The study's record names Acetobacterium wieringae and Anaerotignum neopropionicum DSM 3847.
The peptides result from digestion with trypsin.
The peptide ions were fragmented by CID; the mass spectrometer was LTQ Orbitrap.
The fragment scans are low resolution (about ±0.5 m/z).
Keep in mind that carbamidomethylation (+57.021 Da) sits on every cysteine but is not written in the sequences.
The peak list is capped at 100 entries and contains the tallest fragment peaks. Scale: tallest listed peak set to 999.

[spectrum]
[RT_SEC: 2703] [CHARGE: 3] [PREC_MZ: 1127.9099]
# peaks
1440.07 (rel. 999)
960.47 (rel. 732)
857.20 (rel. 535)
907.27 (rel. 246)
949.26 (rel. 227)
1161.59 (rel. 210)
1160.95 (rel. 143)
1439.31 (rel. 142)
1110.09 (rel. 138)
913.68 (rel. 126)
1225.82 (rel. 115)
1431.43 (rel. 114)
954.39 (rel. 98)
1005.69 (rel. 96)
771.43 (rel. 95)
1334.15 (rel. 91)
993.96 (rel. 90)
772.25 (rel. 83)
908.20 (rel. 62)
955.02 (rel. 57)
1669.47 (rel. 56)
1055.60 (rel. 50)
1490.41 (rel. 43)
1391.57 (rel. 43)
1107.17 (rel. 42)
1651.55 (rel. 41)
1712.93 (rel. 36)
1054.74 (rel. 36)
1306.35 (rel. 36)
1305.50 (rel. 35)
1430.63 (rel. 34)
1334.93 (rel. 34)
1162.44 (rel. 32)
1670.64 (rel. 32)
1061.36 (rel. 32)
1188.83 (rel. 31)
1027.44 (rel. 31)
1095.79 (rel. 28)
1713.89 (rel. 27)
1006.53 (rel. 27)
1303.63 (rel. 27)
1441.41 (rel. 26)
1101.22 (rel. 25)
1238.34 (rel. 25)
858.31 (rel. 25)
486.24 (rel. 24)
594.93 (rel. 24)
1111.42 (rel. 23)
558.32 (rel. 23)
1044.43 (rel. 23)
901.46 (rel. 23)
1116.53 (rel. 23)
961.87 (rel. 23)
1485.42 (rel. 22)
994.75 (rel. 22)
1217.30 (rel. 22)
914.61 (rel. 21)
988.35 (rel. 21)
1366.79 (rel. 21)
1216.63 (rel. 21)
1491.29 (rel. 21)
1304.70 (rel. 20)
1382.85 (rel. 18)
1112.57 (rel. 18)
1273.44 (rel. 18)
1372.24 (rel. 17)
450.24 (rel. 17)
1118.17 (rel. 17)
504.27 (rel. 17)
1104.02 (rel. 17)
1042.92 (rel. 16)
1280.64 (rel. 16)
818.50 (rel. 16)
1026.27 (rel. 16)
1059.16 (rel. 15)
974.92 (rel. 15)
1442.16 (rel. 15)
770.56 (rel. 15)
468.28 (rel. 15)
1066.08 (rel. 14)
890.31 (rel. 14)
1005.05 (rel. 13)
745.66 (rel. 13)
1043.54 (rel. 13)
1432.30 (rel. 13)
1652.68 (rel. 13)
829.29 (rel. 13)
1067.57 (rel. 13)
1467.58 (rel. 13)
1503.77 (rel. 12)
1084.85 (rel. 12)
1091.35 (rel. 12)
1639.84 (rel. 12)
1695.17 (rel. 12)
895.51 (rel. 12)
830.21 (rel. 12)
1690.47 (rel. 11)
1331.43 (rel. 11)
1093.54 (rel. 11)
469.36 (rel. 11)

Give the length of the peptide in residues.
Its length is 31 residues.

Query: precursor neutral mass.
Take the m/z, subtract 1.00728, multiply what remains by 3, and you get 3380.708 Da.

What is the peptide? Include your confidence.
- EGDTTPNGCEPDVIALPQAIDTIRPIYQVAK (confidence 0.99)

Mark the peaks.
b5-H2O (486.24), y10++ (594.93), y15++ (857.20), y16++ (913.68), y17++ (949.26), y26-H2O+++ (954.39), y26+++ (960.47), y27+++ (993.96), y18++ (1005.69), b10-NH3 (1044.43), b10 (1061.36), y21++ (1161.59), y10 (1188.83), y22++ (1225.82), y11 (1303.63), y11 13C (1304.70), y24++ (1334.15), y25++ (1391.57), y26++ (1440.07), b14 (1485.42), y27++ (1490.41), y15 (1712.93), y15 13C (1713.89)